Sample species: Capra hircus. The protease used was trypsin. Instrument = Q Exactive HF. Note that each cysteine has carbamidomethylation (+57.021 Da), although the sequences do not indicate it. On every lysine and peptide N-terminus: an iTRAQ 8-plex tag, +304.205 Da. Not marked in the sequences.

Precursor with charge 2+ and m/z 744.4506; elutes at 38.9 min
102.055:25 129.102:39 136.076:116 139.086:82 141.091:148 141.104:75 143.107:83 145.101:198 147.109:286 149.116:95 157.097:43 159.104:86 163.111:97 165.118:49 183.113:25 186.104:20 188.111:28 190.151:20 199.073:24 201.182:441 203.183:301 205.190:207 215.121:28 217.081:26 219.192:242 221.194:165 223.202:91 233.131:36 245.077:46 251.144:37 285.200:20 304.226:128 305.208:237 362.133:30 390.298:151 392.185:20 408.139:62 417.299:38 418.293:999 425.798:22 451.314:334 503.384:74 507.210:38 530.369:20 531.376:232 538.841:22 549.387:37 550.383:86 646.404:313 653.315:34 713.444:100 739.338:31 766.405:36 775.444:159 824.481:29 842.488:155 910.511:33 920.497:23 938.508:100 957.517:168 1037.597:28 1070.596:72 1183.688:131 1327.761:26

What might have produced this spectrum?
LIN[Deamidated]EYVK
Match confidence: 0.99

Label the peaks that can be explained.
418.293 b1
451.314 y1
646.404 b3
305.208 cleaved tag
531.376 b2
957.517 y5
775.444 b4
842.488 y4
390.298 a1
136.076 imm(Y)
938.508 b5
713.444 y3
550.383 y2
503.384 a2
1070.596 y6
408.139 int. N[Deamidated]EY
245.077 int. N[Deamidated]E
910.511 a5
824.481 y4-18
217.081 int. N[Deamidated]E-28
102.055 imm(E)
920.497 b5-18

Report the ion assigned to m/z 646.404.
It is b3 at m/z 646.404: the first 3 residues (LIN), charge 1+.

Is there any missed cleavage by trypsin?
Missed cleavages: none.

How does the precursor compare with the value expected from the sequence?
With a calculated m/z of 744.4501, the error comes to +0.7 ppm.